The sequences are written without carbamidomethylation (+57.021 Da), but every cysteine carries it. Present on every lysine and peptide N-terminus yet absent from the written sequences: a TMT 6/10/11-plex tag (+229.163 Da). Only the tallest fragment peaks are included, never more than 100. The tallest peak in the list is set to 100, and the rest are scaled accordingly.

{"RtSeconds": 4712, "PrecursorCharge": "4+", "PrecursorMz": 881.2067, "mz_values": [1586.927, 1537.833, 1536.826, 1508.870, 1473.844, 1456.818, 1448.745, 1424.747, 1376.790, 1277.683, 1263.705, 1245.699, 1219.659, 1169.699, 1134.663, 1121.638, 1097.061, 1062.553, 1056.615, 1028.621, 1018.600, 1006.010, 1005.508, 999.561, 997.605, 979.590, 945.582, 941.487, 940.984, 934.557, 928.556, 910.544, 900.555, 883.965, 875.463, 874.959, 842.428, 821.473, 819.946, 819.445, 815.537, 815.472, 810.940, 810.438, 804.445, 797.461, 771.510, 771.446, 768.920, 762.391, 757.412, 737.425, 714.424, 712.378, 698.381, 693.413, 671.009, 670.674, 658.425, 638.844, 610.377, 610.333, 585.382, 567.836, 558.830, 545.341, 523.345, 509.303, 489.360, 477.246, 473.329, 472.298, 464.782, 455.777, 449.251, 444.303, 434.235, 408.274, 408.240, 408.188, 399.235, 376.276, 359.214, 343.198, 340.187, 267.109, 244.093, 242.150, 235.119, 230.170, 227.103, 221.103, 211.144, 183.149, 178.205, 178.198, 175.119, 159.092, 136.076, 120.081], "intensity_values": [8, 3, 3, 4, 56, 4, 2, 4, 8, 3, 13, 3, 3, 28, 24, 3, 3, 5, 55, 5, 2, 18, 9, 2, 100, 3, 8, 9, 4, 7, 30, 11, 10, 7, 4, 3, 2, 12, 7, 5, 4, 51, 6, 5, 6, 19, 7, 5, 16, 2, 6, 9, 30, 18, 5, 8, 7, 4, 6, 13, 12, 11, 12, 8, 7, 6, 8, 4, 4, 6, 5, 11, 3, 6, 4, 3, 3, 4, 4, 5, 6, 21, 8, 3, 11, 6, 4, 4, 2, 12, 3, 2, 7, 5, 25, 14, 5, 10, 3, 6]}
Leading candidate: KIDSDSDGFLTENELSQWIQM[+15.9949]SFK
Estimated probability: 99%
Chemical formula: C148[13C]12H248N33[15N]3O50S
Calculated mass: 3520.8004 Da
Precursor error: -0.8 ppm
Share of listed intensity explained: 26%
Species: Mus musculus
Assigned peaks: 120.08 -> immonium F | 159.09 -> immonium W | 230.17 -> cleaved tag | 376.28 -> y1 | 408.27 -> b3^2 | 434.24 -> y5-18^2 | 509.30 -> b5^2 | 523.35 -> y2 | 610.33 -> b7^2 | 610.38 -> y3 | 638.84 -> b8^2 | 693.41 -> y4-64 | 712.38 -> b9^2 | 757.41 -> y4 | 768.92 -> b10^2 | 810.44 -> b11-18^2 | 810.94 -> b11-18^2+i | 815.54 -> b3 | 819.45 -> b11^2 | 819.95 -> b11^2+i | 821.47 -> y5-64 | 874.96 -> b12-18^2 | 875.46 -> b12-18^2+i | 883.97 -> b12^2 | 934.56 -> y6-64 | 940.98 -> b13^2 | 941.49 -> b13^2+i | 1005.51 -> b14^2 | 1006.01 -> b14^2+i | 1097.06 -> b16-17^2 | 1219.66 -> b7 | 1536.83 -> b10 | 1537.83 -> b10+i

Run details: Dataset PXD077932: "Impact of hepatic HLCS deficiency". Organism of origin: Mus musculus. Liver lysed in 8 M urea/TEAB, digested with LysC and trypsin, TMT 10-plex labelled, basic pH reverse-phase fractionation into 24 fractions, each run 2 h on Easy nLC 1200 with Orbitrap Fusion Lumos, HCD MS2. Sample details: run type: fraction series; material: liver; genotype: Hlcs floxed; time: 24 h fasted; tmt mix: eGFP-injected control and iCre-injected Hlcs liver knockout; fraction: 10. The protease used was trypsin. Peptides were fragmented with HCD and the spectra were recorded on Orbitrap Fusion Lumos.